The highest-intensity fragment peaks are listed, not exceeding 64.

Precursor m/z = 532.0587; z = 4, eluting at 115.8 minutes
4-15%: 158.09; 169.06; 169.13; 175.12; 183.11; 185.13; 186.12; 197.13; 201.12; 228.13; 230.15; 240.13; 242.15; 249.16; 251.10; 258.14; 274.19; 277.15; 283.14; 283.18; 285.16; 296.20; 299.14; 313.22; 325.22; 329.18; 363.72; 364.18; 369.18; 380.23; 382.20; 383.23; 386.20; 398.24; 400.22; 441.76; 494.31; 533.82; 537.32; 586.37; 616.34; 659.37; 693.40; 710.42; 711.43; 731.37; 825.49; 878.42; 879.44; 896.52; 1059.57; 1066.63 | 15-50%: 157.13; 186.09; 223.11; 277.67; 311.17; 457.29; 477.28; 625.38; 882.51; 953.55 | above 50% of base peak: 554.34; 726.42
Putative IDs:
1. ANVTKPVVSYIAGVTAPPGKR 99%
Elemental formula: C96H161N27O27
Monoisotopic mass: 2124.2055 Da
Precursor mass error: +0.1 ppm
Explained intensity: 85%
Cleavages seen: 14 of 20
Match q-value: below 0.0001
From protein: Succinate--CoA ligase [ADP-forming] subunit alpha (sucD, Q51567)
Taxon: Pseudomonas aeruginosa
Observed mass: 2124.206 Da
Fragment annotation: 175.12: y1, 457.29: y4, 554.34: y5, 277.67: y5++, 625.38: y6, 726.42: y7, 363.72: y7++, 825.49: y8, 882.51: y9, 441.76: y9++, 953.55: y10, 477.28: y10++, 1066.63: y11, 533.82: y11++, 186.09: b2, 285.16: b3, 386.20: b4, 710.42: b7, 896.52: b9, 1059.57: b10, 537.32: y5-NH3, 169.06: b2-NH3, 369.18: b4-NH3, 158.09: a2, 157.13: IA-CO internal, 169.13: PV-CO internal, 183.11: VT-H2O internal, 185.13: IA internal, 186.12: GK internal, 197.13: PV internal, 201.12: VT internal, 223.11: SY-CO internal, 228.13: AGV internal, 230.15: TK internal, 240.13: GVT-H2O internal, 242.15: IAG internal, 249.16: YI-CO internal, 251.10: SY internal, 258.14: GVT internal, 277.15: YI internal, 283.18: PGK internal, 296.20: PVV internal, 325.22: KPV internal, 329.18: AGVT internal, 380.23: PPGK internal, 383.23: PVVS internal, 659.37: PVVSYI internal

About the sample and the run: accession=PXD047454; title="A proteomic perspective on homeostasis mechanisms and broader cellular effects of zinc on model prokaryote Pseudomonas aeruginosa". Source species: Pseudomonas aeruginosa PAO1. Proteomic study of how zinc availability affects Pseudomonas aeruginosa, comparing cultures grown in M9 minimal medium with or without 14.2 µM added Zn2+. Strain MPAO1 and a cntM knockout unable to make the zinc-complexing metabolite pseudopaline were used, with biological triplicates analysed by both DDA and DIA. Recorded for this sample: material: cells; medium: M9 minimal medium; time: 16 h (mid-log phase). The protease here was trypsin. Run on Q Exactive.